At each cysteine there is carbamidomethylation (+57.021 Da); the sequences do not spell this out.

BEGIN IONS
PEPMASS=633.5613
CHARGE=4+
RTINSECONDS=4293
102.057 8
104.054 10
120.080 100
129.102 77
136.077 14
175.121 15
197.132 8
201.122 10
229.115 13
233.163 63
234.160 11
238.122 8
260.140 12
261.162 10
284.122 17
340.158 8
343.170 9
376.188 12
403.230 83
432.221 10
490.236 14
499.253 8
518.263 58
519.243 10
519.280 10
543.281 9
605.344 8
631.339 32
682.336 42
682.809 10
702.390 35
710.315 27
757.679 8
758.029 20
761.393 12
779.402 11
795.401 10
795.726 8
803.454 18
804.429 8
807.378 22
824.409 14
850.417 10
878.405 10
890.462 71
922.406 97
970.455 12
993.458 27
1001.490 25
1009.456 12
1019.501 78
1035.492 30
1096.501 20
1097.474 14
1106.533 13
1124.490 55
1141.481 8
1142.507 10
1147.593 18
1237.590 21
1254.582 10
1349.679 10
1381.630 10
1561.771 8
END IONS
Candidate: FLDAFRGYPDAMKESTAIDLDR
Posterior probability: 0.99
Formula: C112H171N29O36S; Mass error: -0.1 ppm; Intensity explained: 45%; Bond coverage: 13 of 21; From protein: Uncharacterized protein LOC109067517 isoform X1 (LOC109067517, A0A9Q9Y7S7); Taxon: Cyprinus carpio; Observed mass: 2530.216 Da; Residues the ladder does not order: A4-Y8, P9-D10, A11-M12, S15-T16, L20-D21
Explained peaks: {"102.057": "Imm-E", "104.054": "Imm-M", "120.080": "Imm-F", "136.077": "Imm-Y", "175.121": "y1", "233.163": "a2", "261.162": "b2", "376.188": "b3", "403.230": "y3", "518.263": "y4", "631.339": "y5", "702.390": "y6", "795.401": "y21 3+", "890.462": "y8", "1001.490": "y9-H2O", "1019.501": "y9", "1147.593": "y10", "1349.679": "y12", "1561.771": "y14"}

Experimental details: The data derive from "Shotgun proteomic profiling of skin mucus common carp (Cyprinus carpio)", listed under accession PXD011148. The sample originates from Cyprinus carpio. Sample details: material: skin mucus; treatment: Ichthyophthirius multifiliis exposure by cohabitation; time: 9 days post-exposure; group: exposed 9 days. Proteins were subjected to digestion with trypsin. The mass spectrometer was TripleTOF 5600.